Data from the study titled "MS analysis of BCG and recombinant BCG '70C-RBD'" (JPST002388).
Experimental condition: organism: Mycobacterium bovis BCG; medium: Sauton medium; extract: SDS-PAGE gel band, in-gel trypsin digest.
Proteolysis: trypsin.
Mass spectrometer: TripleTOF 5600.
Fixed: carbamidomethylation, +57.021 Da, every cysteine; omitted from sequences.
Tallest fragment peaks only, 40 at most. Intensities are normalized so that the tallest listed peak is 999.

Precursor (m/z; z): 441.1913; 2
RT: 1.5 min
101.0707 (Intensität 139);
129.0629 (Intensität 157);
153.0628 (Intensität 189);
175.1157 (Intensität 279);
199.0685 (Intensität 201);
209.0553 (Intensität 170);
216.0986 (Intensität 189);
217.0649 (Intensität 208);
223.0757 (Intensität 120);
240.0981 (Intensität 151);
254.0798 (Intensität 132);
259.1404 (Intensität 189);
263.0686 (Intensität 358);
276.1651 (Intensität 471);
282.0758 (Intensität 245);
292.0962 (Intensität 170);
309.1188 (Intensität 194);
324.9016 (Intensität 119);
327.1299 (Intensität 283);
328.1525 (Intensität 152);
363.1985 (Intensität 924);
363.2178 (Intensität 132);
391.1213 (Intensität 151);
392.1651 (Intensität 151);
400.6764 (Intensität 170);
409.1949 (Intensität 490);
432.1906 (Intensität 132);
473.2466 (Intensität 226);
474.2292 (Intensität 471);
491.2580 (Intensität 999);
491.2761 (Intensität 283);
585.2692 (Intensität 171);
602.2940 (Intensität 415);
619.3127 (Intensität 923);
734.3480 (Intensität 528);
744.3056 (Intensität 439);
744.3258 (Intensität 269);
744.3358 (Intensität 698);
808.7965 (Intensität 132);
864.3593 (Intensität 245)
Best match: M(+15.99)DQQSTR - confident, 99%
PTMs: oxidation on M1
Calculated mass: 880.3709 Da
Error: -3.2 ppm
Share of listed intensity explained: 61%
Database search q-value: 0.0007
Stretches of unproven order: none
Assignments: 101.0707 imm. Q, 175.1157 y1+, 199.0685 b2-CH4SO+, 216.0986 int(QS), 259.1404 y2-NH3+, 263.0686 b2+, 276.1651 y2+, 327.1299 b3-CH4SO+, 363.1985 y3+, 391.1213 b3+, 409.1949 precursor-CH4SO++, 432.1906 precursor-H2O++, 473.2466 y4-H2O+, 474.2292 y4-NH3+, 491.2580 y4+, 602.2940 y5-NH3+, 619.3127 y5+, 734.3480 y6+